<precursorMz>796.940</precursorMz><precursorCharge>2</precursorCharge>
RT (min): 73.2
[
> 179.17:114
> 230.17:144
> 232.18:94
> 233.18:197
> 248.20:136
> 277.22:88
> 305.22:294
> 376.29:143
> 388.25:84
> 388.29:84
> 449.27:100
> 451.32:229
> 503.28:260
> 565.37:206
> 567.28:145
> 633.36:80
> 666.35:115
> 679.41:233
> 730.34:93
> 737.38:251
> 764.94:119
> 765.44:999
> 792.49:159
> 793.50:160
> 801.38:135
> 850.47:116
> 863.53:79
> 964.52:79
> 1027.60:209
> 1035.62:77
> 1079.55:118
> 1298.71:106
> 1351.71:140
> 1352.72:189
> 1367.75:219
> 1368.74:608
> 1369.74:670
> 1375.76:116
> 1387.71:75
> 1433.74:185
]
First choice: [TMTpro]-M[Oxidation]DYALNNK[TMTpro]
Estimated confidence: firm, 99%
PTMs: a TMTpro tag on the N-terminus, oxidation on M1 and a TMTpro tag on K8
Calculated mass: 1591.8525 Da
Matched intensity: 35%
Precursor neutral mass: 1591.865 Da
Identified fragments: 305.22 = cleaved tag; 451.32 = y1; 503.28 = b2-64; 565.37 = y2; 567.28 = b2; 666.35 = b3-64; 679.41 = y3; 730.34 = b3; 737.38 = b4-64; 764.94 = parent-64^2; 792.49 = y4; 793.50 = y4 M+1; 801.38 = b4; 850.47 = b5-64; 863.53 = y5; 964.52 = b6-64

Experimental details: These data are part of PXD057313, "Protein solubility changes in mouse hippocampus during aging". The sample was sourced from Mus musculus. Hippocampal tissue fractions run on short gels, in-gel trypsin digestion, TMT18-plex labelling, pooled, basic pH RP fractionation, nano C18 90 min gradient LC-MS/MS on Orbitrap Exploris 480, data-dependent HCD. The digestion used trypsin. The measurements used Orbitrap Exploris 480 as the mass spectrometer and HCD for fragmentation.